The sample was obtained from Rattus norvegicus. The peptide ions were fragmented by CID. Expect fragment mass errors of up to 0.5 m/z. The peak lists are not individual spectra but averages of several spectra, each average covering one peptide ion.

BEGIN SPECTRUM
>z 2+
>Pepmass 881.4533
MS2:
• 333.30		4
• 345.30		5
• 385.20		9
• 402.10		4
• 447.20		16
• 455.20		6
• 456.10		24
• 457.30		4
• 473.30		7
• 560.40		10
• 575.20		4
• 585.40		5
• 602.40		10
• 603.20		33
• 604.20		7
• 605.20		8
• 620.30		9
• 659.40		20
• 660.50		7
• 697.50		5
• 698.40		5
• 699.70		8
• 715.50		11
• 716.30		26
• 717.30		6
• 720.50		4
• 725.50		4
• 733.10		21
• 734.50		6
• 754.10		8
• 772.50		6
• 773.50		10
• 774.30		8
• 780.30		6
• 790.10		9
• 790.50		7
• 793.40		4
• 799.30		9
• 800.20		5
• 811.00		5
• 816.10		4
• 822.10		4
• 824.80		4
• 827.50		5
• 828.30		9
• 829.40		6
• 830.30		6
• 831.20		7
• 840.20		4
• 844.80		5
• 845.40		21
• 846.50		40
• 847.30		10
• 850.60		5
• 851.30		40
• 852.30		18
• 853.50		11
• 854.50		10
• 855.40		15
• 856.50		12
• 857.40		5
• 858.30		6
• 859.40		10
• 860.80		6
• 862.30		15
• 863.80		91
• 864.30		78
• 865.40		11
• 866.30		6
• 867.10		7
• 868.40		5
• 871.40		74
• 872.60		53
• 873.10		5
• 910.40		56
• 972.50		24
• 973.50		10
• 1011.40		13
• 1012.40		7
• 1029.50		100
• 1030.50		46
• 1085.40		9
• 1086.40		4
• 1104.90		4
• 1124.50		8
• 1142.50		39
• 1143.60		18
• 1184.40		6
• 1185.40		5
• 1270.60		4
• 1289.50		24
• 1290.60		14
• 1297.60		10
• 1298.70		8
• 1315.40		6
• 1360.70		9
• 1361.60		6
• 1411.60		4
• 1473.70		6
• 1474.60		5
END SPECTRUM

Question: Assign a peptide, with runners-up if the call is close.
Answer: QC[Carbamidomethyl]LAFLGTPDVINWK
Probability correct: 99%
Lower-ranked matches: nothing close

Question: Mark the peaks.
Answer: 385.20 b3-NH3 | 402.10 b3 | 447.20 y3 | 455.20 b4-H2O | 456.10 b4-NH3 | 457.30 b4-NH3 13C | 473.30 b4 | 560.40 y4 | 603.20 b5-NH3 | 604.20 b5-NH3 13C | 620.30 b5 | 659.40 y5 | 660.50 y5 13C | 716.30 b6-NH3 | 717.30 b6-NH3 13C | 871.40 y7 | 972.50 y8 | 973.50 y8 13C | 1011.40 y9-H2O | 1029.50 y9 | 1030.50 y9 13C | 1085.40 b10-H2O | 1124.50 y10-H2O | 1142.50 y10 | 1143.60 y10 13C | 1289.50 y11 | 1290.60 y11 13C | 1297.60 b12-H2O | 1360.70 y12 | 1361.60 y12 13C | 1411.60 b13-H2O | 1473.70 y13 | 1474.60 y13 13C

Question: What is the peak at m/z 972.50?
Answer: What appears at m/z 972.50 is y8, namely the last 8 residues (TPDVINWK), charge 1+.

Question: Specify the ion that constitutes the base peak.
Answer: The peak at m/z 1029.50 is y9: the last 9 residues (GTPDVINWK), charge 1+.

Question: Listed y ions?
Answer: y3, y4, y5, y7, y8, y9, y10, y11, y12 and y13.

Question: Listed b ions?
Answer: b3, b4 and b5.